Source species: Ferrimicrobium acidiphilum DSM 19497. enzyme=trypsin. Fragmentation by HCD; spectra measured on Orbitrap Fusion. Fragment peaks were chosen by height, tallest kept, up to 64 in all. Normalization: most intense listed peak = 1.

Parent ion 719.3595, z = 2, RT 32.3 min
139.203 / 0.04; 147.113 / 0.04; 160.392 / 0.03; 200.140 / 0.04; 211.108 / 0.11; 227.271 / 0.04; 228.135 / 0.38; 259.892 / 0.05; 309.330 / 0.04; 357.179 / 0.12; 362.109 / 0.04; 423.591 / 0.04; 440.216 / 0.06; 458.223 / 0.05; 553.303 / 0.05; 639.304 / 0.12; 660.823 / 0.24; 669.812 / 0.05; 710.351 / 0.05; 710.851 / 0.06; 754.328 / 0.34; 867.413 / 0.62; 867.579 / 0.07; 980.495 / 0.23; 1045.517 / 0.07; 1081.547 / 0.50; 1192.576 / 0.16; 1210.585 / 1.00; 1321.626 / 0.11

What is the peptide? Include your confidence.
VQQ(+0.98)TILDSEEFK
P(correct): 0.99

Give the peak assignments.
y1 +K at 147.113, y5 at 639.304, y6 +D at 754.328, y7 +L at 867.413, y8 +I at 980.495, y9 +T at 1081.547, y10 +Q(+0.98) at 1210.585, b2 +VQ at 228.135, b3 +Q(+0.98) at 357.179, b4 +T at 458.223, y10-H2O at 1192.576, y11-NH3 at 1321.626, y11-H2O 2+ at 660.823, b2-NH3 at 211.108, b4-H2O at 440.216, b5-H2O at 553.303, a2 at 200.140, p-H2O 2+ at 710.351, p-NH3 2+ at 710.851

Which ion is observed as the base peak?
m/z 1210.585 represents y10, namely the last 10 residues (QTILDSEEFK), charge 1+.

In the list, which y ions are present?
y1, y5, y6, y7, y8, y9 and y10.

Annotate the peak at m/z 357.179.
Peak m/z 357.179 -> b3: the first 3 residues (VQQ), charge 1+.

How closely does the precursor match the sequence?
Calculation gives m/z 719.3590, hence an error of +0.7 ppm.